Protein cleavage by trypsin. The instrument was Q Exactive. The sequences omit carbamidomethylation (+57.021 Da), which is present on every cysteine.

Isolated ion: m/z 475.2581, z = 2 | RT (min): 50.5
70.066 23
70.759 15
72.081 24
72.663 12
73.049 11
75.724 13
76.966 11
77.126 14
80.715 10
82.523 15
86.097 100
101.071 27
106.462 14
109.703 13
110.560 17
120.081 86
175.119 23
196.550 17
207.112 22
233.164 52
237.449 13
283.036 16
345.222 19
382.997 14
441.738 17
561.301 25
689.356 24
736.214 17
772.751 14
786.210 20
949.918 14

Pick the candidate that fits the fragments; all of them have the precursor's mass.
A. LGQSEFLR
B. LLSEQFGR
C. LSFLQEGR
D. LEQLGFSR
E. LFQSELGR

E. Number of matched b and y ions: 1 for A, 1 for B, 1 for C, 1 for D and 4 for E.

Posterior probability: 0.95
Assigned peaks: imm L/I (86.10); imm Q (101.07); imm F (120.08); y1 (175.12); a2 (233.16); y3 (345.22); y5 (561.30); y6 (689.36)